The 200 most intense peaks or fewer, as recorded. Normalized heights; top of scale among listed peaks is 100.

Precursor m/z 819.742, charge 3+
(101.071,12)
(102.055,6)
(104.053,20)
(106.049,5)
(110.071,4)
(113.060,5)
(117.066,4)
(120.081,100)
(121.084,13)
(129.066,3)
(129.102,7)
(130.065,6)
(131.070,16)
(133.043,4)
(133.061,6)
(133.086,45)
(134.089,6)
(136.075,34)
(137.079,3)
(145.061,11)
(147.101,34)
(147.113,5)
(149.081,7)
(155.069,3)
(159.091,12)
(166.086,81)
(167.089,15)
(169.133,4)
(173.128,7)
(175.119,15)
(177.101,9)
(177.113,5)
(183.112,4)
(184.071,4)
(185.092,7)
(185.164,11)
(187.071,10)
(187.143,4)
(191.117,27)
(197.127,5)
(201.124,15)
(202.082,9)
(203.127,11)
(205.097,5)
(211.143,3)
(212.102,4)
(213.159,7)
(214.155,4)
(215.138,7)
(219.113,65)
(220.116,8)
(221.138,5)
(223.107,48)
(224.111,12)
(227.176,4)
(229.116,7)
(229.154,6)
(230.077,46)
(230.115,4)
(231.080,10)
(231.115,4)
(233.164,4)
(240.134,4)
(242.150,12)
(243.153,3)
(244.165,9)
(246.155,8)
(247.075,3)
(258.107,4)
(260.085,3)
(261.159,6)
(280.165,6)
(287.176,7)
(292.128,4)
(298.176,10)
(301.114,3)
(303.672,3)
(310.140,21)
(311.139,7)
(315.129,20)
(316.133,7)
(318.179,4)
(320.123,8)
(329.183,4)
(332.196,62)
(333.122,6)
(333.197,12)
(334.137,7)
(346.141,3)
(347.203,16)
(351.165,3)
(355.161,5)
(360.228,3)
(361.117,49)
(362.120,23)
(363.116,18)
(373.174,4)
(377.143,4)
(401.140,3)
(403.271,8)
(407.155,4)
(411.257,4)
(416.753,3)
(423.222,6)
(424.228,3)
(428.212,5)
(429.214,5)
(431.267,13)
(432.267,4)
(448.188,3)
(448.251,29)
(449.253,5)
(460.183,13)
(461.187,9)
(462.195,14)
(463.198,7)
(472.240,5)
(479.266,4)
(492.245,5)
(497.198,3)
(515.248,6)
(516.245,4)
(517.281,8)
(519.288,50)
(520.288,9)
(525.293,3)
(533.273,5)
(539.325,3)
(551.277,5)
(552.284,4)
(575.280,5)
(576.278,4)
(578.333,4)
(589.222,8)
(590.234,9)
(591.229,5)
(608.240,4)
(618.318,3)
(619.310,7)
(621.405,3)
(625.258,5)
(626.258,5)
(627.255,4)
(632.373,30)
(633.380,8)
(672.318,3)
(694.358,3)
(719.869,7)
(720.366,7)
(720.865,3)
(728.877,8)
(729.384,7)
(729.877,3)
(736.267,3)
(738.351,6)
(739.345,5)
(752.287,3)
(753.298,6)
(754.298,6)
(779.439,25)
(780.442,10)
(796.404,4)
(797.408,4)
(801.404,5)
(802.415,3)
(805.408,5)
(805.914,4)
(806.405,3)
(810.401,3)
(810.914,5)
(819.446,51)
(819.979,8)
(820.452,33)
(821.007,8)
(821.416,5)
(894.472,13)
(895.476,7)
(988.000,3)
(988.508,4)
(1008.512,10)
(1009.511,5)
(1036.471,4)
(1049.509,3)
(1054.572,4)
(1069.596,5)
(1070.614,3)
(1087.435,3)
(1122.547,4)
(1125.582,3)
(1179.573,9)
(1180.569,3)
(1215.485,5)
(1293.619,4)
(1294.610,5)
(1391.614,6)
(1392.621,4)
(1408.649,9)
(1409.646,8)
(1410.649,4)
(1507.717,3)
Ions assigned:
imm. F: 120.081
imm. F iso1: 121.084
y1+: 175.119
a2+: 191.117
b2+: 219.113
b2+ iso1: 220.116
y2+: 246.155
int GDS: 260.085
int FGD: 320.123
b3+: 332.196
b3+ iso1: 333.197
y3+: 347.203
int FLV: 360.228
int GDSL: 373.174
int NDF: 377.143
int DNGN: 401.140
a4+: 403.271
int FGDS: 407.155
b4+: 431.267
b4+ iso1: 432.267
y4+: 448.251
y4+ iso1: 449.253
y5+: 519.288
y5+ iso1: 520.288
b5+: 578.333
y6+: 632.373
y6+ iso1: 633.380
y7+: 779.439
y7+ iso1: 780.442
y8+: 894.472
y8+ iso1: 895.476
y9+: 1008.512
y9+ iso1: 1009.511
y10+: 1122.547
y11+: 1179.573
y11+ iso1: 1180.569
y12+: 1293.619
y13-NH3+: 1391.614
y13-NH3+ iso1: 1392.621
y13+: 1408.649
y13+ iso1: 1409.646
y13+ iso2: 1410.649
y14+: 1507.717
Interpretation: AFLVFGDSLVDNGNNDFLATTAR (prob. 99%)
Modifications: none
Elemental formula: C109H165N29O36
Intensity explained: 32%
Cleavages seen: 18 of 22
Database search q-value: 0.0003

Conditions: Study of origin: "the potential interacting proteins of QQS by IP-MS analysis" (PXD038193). The sample was prepared from Arabidopsis thaliana. Sample conditions: material: anthers; time: flower stage 12-15; genotype: QQS overexpression (35S:QQS-Flag); extract: anti-FLAG immunoprecipitation. Protease used: trypsin. These are HCD spectra acquired on LTQ.